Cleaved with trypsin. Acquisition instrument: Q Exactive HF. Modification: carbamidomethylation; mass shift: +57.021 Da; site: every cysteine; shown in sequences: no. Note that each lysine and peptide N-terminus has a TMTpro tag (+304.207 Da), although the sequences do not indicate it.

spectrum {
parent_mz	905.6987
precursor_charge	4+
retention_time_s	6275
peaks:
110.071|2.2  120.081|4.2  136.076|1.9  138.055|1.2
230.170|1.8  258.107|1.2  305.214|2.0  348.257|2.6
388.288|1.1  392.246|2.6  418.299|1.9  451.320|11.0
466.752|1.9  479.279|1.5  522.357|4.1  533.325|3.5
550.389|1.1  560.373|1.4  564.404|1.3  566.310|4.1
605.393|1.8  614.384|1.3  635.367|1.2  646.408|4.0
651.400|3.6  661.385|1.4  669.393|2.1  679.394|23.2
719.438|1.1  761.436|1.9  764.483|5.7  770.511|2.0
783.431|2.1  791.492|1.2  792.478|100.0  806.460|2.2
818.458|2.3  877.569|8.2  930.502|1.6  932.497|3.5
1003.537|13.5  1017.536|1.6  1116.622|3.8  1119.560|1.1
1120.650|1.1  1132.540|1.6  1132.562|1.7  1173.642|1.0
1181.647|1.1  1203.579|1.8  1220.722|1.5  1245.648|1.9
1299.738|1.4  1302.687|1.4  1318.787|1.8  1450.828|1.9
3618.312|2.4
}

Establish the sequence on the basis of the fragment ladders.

Neutral precursor mass: 3618.766 Da, from m/z 905.6987 at charge 4+.

y series, C-terminal residue first, counted from water plus a proton (19.018):
y1 451.320: +432.302 = K(+304.21)
y2 522.357: +71.037 = A
y3 669.393: +147.036 = M(+15.99)
y4 783.431: +114.038 = N
y5 930.502: +147.071 = F
y6 1017.536: +87.034 = S
y7 1132.562: +115.026 = D
y8 1245.648: +113.086 = L/I
Mass difference, last y ion to MH+: 2374.12 = an unassigned stretch

b series, read from the N-terminus, starting from a proton (1.007):
b1 418.299: +417.292 = L/I with the terminal +304.21
b2 533.325: +115.026 = D
b3 646.408: +113.083 = L/I
b4 761.436: +115.028 = tentatively D
b5 818.458: +57.022 = G
b6 932.497: +114.039 = N
b7 1003.537: +71.040 = A
b8 1116.622: +113.085 = L/I
b9 1173.642: +57.020 = G
b10 1302.687: +129.045 = E

From b 1302.687, y 1245.648 and the neutral mass: 1072.45 = an unassigned stretch

These steps get as far as LDL(115.028 Da)GNALGE(1072.45 Da)LDSFNM[Oxidation]AK, leaving the gaps open. Mass does not tell L from I, so L stands for either.

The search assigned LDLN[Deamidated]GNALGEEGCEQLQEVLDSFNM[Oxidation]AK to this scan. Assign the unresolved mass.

The gap of 115.028 is N[Deamidated], calculated 115.027.
The gap of 1072.45 is EGC[Carbamidomethyl]EQLQEV, calculated 1072.450.
Calculated mass 3618.768 Da; observed 3618.766 Da.

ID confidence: near certain, 99%
Assigned peaks: y1 at 451.320 | y2 at 522.357 | y3 at 669.393 | y4 at 783.431 | y5 at 930.502 | y6 at 1017.536 | y7 at 1132.562 | y8 at 1245.648 | b1 at 418.299 | b2 at 533.325 | b3 at 646.408 | b4 at 761.436 | b5 at 818.458 | b6 at 932.497 | b7 at 1003.537 | b8 at 1116.622 | b9 at 1173.642 | b10 at 1302.687 | y3-CH4SO at 605.393 | y4-CH4SO at 719.438 | y8-CH4SO at 1181.647 | immonium F at 120.081 | cleaved tag at 305.214